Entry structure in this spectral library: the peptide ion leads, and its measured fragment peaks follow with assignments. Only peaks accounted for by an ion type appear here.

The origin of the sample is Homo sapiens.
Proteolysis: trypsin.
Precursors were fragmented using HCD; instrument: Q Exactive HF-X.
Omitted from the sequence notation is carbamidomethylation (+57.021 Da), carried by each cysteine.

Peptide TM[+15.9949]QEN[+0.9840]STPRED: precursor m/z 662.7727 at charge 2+
101.0721 9 imm(Q)
185.0936 33 b_2-CH4SO
249.0921 93 b_2
313.1533 23 b_3-CH4SO
377.1518 24 b_3
506.1967 13 b_4
516.2457 67 y_4
529.7271 35 y_9-H2O^2
617.2897 40 y_5
630.7736 24 prec-CH4SO^2
654.2721 12 prec-NH3^2
704.3269 93 y_6
819.3517 100 y_7
948.4050 51 y_8
1058.4430 12 y_9-H2O
1059.4244 33 y_9-NH3
1076.4545 66 y_9
Confidence: high